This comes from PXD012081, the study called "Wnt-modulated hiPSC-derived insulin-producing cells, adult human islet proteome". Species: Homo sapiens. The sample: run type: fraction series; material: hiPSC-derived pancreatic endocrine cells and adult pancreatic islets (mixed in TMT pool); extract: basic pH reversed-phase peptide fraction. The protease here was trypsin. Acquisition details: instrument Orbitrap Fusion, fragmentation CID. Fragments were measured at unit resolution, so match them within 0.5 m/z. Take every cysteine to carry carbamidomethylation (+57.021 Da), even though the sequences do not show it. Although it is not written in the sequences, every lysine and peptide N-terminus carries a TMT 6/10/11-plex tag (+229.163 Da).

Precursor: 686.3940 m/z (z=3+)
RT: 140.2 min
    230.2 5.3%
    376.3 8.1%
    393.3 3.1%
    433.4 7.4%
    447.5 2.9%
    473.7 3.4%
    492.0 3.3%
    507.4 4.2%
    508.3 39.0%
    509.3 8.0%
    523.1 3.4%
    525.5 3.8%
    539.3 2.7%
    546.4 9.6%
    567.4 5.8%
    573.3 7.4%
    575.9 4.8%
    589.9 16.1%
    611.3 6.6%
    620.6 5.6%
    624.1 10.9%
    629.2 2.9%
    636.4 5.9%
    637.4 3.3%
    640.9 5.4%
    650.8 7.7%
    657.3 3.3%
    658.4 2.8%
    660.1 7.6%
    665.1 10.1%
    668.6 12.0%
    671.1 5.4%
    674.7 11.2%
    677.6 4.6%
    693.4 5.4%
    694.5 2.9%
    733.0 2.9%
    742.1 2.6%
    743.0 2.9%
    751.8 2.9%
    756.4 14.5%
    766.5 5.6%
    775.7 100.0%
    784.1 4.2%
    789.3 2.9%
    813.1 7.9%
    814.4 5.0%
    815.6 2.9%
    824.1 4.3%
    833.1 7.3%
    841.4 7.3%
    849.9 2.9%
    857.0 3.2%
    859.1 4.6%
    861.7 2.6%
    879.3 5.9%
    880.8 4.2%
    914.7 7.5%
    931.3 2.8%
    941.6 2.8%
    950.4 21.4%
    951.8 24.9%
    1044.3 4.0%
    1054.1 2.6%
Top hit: YDPSKEWFLGK
P(correct): 99%
Precursor mass error: -0.0 ppm
Bonds covered: 7 of 10
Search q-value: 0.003
From protein: Beta-1,3-glucosyltransferase (B3GLCT, Q6Y288)
Residues: 149-159
Measured neutral mass: 2056.160 Da
Order not shown by the fragments: P3-K5, W7-F8
Peak assignments:
| m/z | ion |
|---|---|
| 376.3 | y1 |
| 393.3 | b1 |
| 433.4 | y2 |
| 508.3 | b2 |
| 509.3 | b2 13C |
| 525.5 | b5++ |
| 546.4 | y3 |
| 589.9 | b6++ |
| 674.7 | y7-H2O++ or b7-NH3++ |
| 756.4 | b8++ |
| 775.7 | y9++ |
| 813.1 | b9++ |